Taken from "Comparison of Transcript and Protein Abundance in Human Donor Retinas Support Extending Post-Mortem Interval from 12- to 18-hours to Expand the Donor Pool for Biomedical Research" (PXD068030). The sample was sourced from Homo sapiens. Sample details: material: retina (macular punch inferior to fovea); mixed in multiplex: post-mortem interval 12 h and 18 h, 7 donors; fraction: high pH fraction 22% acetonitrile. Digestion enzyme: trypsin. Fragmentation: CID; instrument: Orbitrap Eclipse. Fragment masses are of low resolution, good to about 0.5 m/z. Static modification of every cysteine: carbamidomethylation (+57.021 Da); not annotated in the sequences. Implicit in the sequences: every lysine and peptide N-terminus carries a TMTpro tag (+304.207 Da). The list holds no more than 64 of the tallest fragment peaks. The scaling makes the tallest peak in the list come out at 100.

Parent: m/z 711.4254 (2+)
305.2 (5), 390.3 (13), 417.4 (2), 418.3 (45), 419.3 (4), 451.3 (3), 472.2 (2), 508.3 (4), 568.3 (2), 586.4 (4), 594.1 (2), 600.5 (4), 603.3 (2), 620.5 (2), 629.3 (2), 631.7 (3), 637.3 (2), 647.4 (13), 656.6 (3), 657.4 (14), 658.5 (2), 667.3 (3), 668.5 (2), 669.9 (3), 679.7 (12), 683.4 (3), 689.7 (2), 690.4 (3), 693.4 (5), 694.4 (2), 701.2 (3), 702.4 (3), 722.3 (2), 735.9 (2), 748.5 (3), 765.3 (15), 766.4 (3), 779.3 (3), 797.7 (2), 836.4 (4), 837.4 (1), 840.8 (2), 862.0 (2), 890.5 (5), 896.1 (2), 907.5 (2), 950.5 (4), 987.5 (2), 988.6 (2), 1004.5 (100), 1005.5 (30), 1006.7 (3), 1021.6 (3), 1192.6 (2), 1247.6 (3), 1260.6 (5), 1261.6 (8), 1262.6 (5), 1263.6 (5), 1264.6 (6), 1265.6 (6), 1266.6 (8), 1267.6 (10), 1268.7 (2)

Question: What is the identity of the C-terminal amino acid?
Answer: R, that is, arginine.

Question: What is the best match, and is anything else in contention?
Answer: LPAAPPVAPER 99%

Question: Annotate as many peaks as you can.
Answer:
472.2 → y4
765.3 → y7
836.4 → y8
1004.5 → y10
418.3 → b1
586.4 → b3
657.4 → b4
950.5 → b7
1021.6 → b8
1247.6 → b10
390.3 → a1
702.4 → precursor-H2O++
419.3 → b1 13C
658.5 → b4 13C
766.4 → y7 13C
837.4 → y8 13C
1005.5 → y10 13C

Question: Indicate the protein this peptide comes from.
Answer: Reticulon-4 (RTN4, Q9NQC3), residues 94 to 104.

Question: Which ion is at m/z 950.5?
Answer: Ion: b7. m/z: 950.5. Corresponds to the first 7 residues (LPAAPPV), charge 1+.

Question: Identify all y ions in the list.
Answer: y4, y7, y8 and y10.

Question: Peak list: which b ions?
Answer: b1, b3, b4, b7, b8 and b10.